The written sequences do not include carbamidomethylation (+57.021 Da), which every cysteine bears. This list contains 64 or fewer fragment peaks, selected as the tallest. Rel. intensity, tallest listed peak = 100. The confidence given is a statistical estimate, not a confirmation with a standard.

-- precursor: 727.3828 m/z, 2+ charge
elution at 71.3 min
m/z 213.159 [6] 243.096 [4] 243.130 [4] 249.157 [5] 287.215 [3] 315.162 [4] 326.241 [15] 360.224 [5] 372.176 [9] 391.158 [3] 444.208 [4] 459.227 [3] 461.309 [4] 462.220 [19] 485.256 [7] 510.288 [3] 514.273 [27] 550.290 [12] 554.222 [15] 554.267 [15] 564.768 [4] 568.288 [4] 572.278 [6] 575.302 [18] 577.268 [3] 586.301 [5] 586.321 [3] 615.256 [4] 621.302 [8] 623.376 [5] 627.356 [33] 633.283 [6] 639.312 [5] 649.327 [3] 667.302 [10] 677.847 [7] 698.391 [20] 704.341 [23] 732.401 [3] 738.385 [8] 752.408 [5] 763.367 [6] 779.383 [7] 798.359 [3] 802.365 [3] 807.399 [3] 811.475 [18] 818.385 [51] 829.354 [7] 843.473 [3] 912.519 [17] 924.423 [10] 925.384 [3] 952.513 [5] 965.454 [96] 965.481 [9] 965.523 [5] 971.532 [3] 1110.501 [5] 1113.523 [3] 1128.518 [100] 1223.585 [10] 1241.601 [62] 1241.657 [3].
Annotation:
- 462.220: y4
- 575.302: y5
- 704.341: y6
- 818.385: y7
- 965.454: y8
- 1128.518: y9
- 564.768: y9²⁺
- 1241.601: y10
- 621.302: y10²⁺
- 677.847: y11²⁺
- 213.159: b2
- 326.241: b3
- 315.162: y3-H2O
- 444.208: y4-H2O
- 1110.501: y9-H2O
- 1223.585: y10-H2O
- 732.401: b6-H2O
- 372.176: int EIE
- 391.158: int FNE
- 554.222: int YFNE
Match: VLLYFNEIEEGK [99%]
Elemental formula: C68H104N14O21
Mass error: +0.7 ppm
Matched intensity: 59%
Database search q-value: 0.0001
Order taken from the database: E9-K12

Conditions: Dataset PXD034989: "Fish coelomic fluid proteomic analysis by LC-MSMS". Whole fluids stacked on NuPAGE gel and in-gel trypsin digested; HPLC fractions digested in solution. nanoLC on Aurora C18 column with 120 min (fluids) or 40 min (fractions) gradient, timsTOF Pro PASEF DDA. For digestion, trypsin was used. Instrument | timsTOF Pro.